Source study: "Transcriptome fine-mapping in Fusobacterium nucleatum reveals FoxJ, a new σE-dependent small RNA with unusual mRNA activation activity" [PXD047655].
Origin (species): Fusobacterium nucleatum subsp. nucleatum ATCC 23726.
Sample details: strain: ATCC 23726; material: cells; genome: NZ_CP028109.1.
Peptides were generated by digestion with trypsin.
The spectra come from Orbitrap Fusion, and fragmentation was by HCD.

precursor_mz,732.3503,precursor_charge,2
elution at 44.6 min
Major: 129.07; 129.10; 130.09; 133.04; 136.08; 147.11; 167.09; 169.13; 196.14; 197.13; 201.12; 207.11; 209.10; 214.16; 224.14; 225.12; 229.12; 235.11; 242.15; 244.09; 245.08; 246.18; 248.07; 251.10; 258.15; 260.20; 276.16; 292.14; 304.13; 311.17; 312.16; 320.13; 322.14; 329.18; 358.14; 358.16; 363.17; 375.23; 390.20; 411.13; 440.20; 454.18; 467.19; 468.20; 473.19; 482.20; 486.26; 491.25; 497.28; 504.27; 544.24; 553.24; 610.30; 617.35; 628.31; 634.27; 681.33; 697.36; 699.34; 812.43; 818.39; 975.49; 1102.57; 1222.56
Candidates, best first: {"QISC(+57.02)YIAHTNEK": "very strong"}
Mods: carbamidomethylation on C4; Formula: C62H98N18O21S; Calculated mass: 1462.6875 Da; Error: -1.0 ppm; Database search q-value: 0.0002; Species: Fusobacterium nucleatum; Order not shown by the fragments: Q1-I2
Ions assigned: y1+ at 147.11; y2+ at 276.16; y3+ at 390.20; y4+ at 491.25; y5+ at 628.31; y6+ at 699.34; y7+ at 812.43; y8+ at 975.49; y10+ at 1222.56; b2+ at 242.15; b3+ at 329.18; y1-H2O+ at 129.10; y1-NH3+ at 130.09; y2-H2O+ at 258.15; y5-H2O+ at 610.30; y6-H2O+ at 681.33; b2-H2O+ at 224.14; b2-NH3+ at 225.12; b3-H2O+ at 311.17; b3-NH3+ at 312.16; b5-H2O+ at 634.27; b7-H2O+ at 818.39; a2+ at 214.16; SC(+57.02)Y internal at 411.13; HTNE internal at 482.20; imm(C(cam)) at 133.04; imm(Y) at 136.08